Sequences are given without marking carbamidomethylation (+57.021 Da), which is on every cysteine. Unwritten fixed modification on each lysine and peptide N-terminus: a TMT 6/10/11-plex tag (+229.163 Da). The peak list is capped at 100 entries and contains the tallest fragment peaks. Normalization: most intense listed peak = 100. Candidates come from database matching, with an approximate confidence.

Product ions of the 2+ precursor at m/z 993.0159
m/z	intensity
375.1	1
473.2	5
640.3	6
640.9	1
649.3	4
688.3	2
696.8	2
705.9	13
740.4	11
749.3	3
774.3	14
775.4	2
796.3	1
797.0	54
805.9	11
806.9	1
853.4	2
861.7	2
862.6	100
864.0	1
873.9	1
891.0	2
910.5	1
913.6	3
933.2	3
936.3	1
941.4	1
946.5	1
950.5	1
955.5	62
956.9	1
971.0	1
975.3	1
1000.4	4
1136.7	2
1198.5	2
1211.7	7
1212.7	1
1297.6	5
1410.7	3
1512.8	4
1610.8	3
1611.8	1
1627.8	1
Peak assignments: 375.1 y3; 473.2 b3; 688.3 y6; 774.3 b6; 775.4 b6 isotope; 853.4 b7-H2O; 1000.4 b8; 1211.7 y11; 1212.7 y11 isotope; 1297.6 b11; 1410.7 b12; 1512.8 y14; 1610.8 b14; 1611.8 b14 isotope
Proposed peptide: GADPGM[Oxidation]PEPTVLSLLWG 90%
PTMs: oxidation on M6
Precursor error: -0.3 ppm
Protein's organism: Homo sapiens
Precursor neutral mass: 1984.017 Da

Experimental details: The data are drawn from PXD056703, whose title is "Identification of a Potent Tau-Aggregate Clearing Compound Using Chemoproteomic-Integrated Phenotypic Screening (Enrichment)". Source organism: Homo sapiens. Experimental condition: strain: SH-SY5Y; material: cell lysate; extract: streptavidin enrichment of probe-labelled proteins. Enzymatic digestion was performed using trypsin. Spectra were recorded on Orbitrap Fusion Lumos using CID fragmentation. Fragment m/z values are accurate only to about 0.5.